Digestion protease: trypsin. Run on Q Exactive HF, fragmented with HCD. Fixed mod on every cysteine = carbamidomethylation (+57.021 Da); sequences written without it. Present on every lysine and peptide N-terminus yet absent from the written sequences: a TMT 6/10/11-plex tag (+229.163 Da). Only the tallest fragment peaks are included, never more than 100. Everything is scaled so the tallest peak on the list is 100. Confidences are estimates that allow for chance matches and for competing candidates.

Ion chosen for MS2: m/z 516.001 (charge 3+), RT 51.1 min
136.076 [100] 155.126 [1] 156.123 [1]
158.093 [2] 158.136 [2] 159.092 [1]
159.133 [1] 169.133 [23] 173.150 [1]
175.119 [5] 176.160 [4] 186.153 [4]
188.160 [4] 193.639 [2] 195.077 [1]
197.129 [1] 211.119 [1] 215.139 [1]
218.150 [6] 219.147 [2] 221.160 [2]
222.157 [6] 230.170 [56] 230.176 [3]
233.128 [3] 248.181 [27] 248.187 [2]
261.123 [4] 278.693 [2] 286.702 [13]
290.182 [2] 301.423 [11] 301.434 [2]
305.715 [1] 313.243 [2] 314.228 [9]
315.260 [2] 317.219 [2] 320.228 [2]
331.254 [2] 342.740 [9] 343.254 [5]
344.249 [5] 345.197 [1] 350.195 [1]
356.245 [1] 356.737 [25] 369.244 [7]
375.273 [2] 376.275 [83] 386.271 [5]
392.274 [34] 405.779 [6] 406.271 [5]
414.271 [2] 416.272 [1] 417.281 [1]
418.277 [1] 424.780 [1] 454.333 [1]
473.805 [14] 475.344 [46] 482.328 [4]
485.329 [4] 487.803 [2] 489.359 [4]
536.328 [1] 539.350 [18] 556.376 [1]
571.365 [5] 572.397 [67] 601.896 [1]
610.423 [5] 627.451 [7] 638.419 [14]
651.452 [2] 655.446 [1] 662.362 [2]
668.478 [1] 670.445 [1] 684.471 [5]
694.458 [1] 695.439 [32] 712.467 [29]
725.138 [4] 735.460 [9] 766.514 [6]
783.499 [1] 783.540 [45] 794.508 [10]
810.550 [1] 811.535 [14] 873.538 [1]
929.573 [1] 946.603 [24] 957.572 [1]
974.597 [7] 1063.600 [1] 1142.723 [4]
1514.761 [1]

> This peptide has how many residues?
The peptide is 10 residues long.

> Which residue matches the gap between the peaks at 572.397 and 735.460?
The observed gap, 163.063, agrees with the residue mass of tyrosine (Y), 163.063.

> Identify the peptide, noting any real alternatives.
RLGVGVYPVK
Confidence: firm

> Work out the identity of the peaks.
ion	m/z
imm Y	136.076
int. PV-CO	169.133
b1 2+	193.639
int. PV	197.129
whole tag	230.170
int. YP-CO	233.128
int. YP	261.123
b3 2+	278.693
y3 2+	286.702
b5 2+	356.737
y1	376.275
b1	386.271
b6 2+	406.271
y2	475.344
b2-NH3	482.328
b7 2+	487.803
b8 2+	536.328
b3-NH3	539.350
b3	556.376
y3	572.397
a4	627.451
b4-NH3	638.419
b4	655.446
a5	684.471
b5-H2O	694.458
b5-NH3	695.439
b5	712.467
y4	735.460
a6	783.540
b6-NH3	794.508
b6	811.535
a7	946.603
b7-NH3	957.572
b7	974.597

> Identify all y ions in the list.
y1, y2, y3 and y4.

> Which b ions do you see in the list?
b1, b3, b4, b5, b6, b7 and b8.

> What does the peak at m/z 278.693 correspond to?
The ion observed at m/z 278.693 is b3 2+. It represents the first 3 residues (RLG), charge 2+.

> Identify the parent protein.
Membrane-associated phosphatidylinositol transfer protein 3 (Pitpnm3, Q3UHE1), residues 706 to 715.